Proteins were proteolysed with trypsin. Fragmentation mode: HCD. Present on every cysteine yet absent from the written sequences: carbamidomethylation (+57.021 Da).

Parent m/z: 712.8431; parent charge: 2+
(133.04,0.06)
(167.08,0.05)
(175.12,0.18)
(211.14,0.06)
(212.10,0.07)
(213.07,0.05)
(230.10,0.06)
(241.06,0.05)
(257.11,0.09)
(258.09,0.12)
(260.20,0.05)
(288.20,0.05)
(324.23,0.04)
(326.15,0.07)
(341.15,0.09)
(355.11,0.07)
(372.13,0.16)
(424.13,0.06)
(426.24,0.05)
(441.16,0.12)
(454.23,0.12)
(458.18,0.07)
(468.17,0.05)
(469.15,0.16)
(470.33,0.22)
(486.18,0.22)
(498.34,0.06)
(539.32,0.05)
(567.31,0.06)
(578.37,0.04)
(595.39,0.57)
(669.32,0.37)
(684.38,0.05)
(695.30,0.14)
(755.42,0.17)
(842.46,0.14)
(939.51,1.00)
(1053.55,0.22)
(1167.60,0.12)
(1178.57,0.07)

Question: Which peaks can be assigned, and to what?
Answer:
y1	175.12
y2	288.20
y4	498.34
y5	595.39
y6	755.42
y7	842.46
y8	939.51
y9	1053.55
y10	1167.60
b2	258.09
b3	372.13
b4	486.18
y5-NH3	578.37
b3-NH3	355.11
b4-H2O	468.17
b4-NH3	469.15
a1	133.04
a2	230.10
a4	458.18
internal-PL	211.14
internal-PN	212.10
internal-PLL	324.23
internal-PNN	326.15

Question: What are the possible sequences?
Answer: CPNNPSCPPLLR
Reliability: confident

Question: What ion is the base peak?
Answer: What appears at m/z 939.51 is y8, namely the last 8 residues (PSCPPLLR), charge 1+.

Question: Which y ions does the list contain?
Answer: y1, y2, y4, y5, y6, y7, y8, y9 and y10.